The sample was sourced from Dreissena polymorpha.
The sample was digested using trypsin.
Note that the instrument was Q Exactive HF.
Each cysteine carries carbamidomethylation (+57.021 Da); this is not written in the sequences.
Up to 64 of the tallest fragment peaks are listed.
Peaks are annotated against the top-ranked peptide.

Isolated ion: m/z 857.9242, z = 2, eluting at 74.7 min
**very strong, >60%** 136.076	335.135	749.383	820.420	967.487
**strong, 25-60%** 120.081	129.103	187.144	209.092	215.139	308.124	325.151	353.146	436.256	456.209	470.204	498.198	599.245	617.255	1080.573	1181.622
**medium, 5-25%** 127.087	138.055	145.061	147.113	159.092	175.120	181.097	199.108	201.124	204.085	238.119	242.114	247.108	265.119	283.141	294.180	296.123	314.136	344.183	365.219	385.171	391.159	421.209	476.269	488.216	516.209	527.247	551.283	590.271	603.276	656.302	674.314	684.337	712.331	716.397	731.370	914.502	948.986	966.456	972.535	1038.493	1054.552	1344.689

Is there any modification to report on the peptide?
The answer is no.

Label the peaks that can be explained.
749.383: y7 | 967.487: y9 | 136.076: immonium Y | 820.420: y8 | 353.146: b4-18 | 187.144: TL-28 internal | 209.092: b2-18 | 1181.622: y11 | 120.081: immonium F | 129.103: y1-18 | 1080.573: y10 | 436.256: y4 | 617.255: b6-18 | 308.124: GSY internal | 456.209: PTDAA internal | 215.139: TL internal | 385.171: APTD internal | 314.136: PTD internal | 147.113: y1 | 294.180: y2 | 365.219: y3 | 551.283: y5 | 603.276: PTDAAF internal | 199.108: a2 | 516.209: b5-18 | 1344.689: y12 | 265.119: YT internal | 242.114: PGS internal | 731.370: y7-18 | 247.108: YT-18 internal | 966.456: b9 | 145.061: GS internal | 296.123: PTD-18 internal

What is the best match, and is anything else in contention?
EPGSYTLFAPTDAAFK
Confidence in the match: fairly confident

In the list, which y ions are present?
y1, y2, y3, y4, y5, y7, y8, y9, y10, y11 and y12.

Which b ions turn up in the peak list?
b9.

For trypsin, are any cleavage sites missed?
No missed sites.

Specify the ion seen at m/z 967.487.
The ion observed at m/z 967.487 is y9. It represents the last 9 residues (FAPTDAAFK), charge 1+.